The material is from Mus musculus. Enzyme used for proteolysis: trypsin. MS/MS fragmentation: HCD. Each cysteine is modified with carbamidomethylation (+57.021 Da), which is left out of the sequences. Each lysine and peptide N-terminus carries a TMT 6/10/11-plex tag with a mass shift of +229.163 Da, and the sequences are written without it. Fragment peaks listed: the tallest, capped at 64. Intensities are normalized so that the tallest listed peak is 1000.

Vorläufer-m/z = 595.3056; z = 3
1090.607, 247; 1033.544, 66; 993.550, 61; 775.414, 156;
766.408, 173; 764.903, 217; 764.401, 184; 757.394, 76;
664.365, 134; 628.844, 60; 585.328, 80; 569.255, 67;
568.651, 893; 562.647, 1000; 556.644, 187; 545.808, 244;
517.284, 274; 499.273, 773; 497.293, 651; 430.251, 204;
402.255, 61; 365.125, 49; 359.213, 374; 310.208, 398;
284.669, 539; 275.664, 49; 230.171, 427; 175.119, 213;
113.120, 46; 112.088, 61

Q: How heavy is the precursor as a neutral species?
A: M = (m/z − 1.00728) × 3 = 1782.895 Da.

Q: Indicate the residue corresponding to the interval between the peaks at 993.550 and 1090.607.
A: The spacing of 97.057 matches proline (P), whose residue mass is 97.053.

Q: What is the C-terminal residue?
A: Arginine [R].

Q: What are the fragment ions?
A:
175.119,y1
310.208,y3^2
993.550,y7
1090.607,y8
545.808,y8^2
359.213,b1
430.251,b2
585.328,y9-H2O^2
628.844,y10-H3PO4^2
664.365,y11-H3PO4^2
499.273,b3-H3PO4
402.255,a2
569.255,a3
562.647,precursor-H3PO4^3
112.088,imm R-NH3
230.171,whole tag

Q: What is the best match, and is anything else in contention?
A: EAS[Phospho]PPTSADKSR, 0.95